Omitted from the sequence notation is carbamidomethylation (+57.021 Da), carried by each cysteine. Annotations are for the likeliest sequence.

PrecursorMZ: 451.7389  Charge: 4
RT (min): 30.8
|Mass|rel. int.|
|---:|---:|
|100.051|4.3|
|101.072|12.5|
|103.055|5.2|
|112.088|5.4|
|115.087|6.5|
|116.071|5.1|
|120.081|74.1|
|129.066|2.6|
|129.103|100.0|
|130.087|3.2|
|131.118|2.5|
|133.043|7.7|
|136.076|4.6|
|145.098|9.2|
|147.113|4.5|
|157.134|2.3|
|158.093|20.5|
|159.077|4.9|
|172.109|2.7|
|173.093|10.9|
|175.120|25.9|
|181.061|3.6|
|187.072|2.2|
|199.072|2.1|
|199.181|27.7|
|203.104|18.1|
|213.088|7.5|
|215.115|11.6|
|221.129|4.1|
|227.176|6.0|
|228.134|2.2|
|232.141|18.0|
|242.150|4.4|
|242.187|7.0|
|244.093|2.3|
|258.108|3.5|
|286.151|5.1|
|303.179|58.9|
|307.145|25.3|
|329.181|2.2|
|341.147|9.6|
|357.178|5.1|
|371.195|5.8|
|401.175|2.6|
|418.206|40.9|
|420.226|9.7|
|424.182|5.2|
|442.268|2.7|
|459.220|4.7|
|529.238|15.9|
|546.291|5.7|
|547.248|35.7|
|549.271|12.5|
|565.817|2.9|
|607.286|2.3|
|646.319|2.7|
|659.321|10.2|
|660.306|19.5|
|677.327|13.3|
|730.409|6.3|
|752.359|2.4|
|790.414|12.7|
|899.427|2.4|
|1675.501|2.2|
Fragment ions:
ion	m/z
imm. Q	101.072
imm. R-NH3	112.088
imm. F	120.081
internal-AG	129.066
y1-NH3	158.093
internal-DA-CO	159.077
y1	175.120
internal-DA	187.072
internal-PD	213.088
y2-NH3	215.115
y2	232.141
b2	242.187
internal-DQ	244.093
y3-NH3	286.151
y3	303.179
internal-KAE	329.181
internal-PDQ	341.147
y4-NH3	401.175
y4	418.206
b4	442.268
y5-H2O	529.238
y5	547.248
y6	646.319
Top hit: IKAEKPDQTFVEDAGR
Confidence in the match: 0.98
Modified residues: none; Calculated mass: 1802.9163 Da; Precursor mass error: +5.7 ppm; Intensity explained: 49%; Backbone bonds with an ion: 8 of 15; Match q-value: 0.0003; Measured neutral mass: 1802.926 Da
Probable second peptide in the scan: ILQEICK [z=2] - y1 147.113, b2 227.176, y2 307.145, y3 420.226, y4 549.271, y5 677.327, y6 790.414

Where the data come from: Sample conditions: organism: Treponema sp. T19; material: cell pellet. Proteolysis was carried out with trypsin. Tandem mass spectra were obtained on Q Exactive.